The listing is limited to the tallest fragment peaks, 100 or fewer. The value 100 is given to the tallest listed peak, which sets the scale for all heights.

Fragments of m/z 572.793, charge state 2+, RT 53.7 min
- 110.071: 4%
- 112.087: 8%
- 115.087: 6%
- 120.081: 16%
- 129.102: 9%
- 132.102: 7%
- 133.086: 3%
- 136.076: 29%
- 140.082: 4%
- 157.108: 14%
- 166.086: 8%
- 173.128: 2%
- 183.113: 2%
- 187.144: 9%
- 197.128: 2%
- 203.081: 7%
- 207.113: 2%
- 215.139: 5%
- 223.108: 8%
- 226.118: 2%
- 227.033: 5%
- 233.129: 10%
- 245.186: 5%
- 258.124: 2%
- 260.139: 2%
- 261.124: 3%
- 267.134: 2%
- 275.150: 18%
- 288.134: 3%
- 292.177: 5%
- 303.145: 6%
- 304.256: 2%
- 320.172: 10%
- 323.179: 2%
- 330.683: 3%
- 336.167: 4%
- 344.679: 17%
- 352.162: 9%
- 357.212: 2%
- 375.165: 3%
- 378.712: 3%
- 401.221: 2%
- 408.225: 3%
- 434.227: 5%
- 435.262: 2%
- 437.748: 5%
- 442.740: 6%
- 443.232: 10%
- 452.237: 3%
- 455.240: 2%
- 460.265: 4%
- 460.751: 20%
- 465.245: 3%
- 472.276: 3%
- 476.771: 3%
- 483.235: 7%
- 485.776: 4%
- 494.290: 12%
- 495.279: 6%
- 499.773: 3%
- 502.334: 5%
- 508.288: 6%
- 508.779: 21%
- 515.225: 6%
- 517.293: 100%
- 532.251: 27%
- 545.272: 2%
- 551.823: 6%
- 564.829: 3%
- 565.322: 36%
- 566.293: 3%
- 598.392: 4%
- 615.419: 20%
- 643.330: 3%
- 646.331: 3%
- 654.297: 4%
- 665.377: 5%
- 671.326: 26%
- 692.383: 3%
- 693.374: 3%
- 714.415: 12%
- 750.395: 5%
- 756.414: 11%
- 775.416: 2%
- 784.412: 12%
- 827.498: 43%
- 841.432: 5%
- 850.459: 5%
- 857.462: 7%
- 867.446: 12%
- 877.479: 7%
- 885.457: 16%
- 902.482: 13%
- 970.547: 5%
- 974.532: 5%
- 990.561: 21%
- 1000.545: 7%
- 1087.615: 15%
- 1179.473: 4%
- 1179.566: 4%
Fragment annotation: 136.076 [imm(Y)]; 120.081 [imm(F)]; 320.172 [b2]; 112.087 [imm(R-NH3)]; 166.086 [y1]; 483.235 [b3]; 303.145 [b2-NH3]; 665.377 [a5]; 292.177 [a2]; 750.395 [b6]; 693.374 [b5]; 455.240 [a3]; 267.134 [y2]
Candidate peptides:
- RYYPLGQTF (prob. 0.90)
Chemical formula: C55H77N13O14; Calculated monoisotopic mass: 1143.5713 Da; Intensity explained: 12%; Bonds covered: 6 of 8; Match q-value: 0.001; From protein: IgGFc-binding protein (FCGBP, Q9Y6R7); Organism: Homo sapiens; Measured neutral mass: 1143.571 Da

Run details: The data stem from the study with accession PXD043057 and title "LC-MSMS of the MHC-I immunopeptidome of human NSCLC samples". The sample material stems from Homo sapiens. Experimental condition: material: lung tumor tissue; clinical group: non-small cell lung carcinoma; extract: MHC class I immunoprecipitation (W6/32), eluted peptides. Sample preparation did not include digestion with a protease. Acquisition instrument: orbitrap.